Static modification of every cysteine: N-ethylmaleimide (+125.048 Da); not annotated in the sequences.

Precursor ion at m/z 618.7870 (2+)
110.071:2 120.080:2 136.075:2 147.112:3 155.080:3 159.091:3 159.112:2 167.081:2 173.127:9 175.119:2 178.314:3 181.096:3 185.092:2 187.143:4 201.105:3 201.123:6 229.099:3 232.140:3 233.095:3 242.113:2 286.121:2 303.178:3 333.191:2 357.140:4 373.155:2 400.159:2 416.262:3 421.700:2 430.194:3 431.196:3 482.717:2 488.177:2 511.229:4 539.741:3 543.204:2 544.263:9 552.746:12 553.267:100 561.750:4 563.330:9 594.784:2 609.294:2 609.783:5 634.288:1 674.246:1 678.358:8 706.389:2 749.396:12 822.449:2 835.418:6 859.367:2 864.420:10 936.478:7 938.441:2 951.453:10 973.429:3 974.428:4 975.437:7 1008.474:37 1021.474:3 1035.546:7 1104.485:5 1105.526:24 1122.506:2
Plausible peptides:
- MPGSDADFLAGR	high, 99%
Elemental formula: C52H81N15O18S
Calculated mass: 1235.5605 Da
Precursor error: -0.8 ppm
Share of listed intensity explained: 65%
Backbone bonds with an ion: 11 of 11
Order taken from the database: none
Fragment ions:
m/z 175.119: y1
m/z 232.140: y2
m/z 303.178: y3
m/z 416.262: y4
m/z 563.330: y5
m/z 678.358: y6
m/z 749.396: y7
m/z 864.420: y8
m/z 951.453: y9
m/z 1008.474: y10
m/z 1105.526: y11
m/z 553.267: y11^2+
m/z 229.099: b2
m/z 286.121: b3
m/z 373.155: b4
m/z 488.177: b5
m/z 674.246: b7
m/z 544.263: y11-H2O^2+
m/z 201.105: a2
m/z 609.783: precursor-H2O^2+
m/z 155.080: internal PG
m/z 242.113: internal PGS
m/z 357.140: internal PGSD
m/z 543.204: internal PGSDAD
m/z 120.080: Imm-F

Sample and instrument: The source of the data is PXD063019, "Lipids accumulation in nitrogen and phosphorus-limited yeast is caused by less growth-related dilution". Species listed for the study: Yarrowia lipolytica and Rhodotorula toruloides. Sample conditions: strain: IFO0880; material: cells; method: label-free data-dependent acquisition, Orbitrap Fusion Lumos. The peptides result from digestion with trypsin. Fragmentation mode: HCD.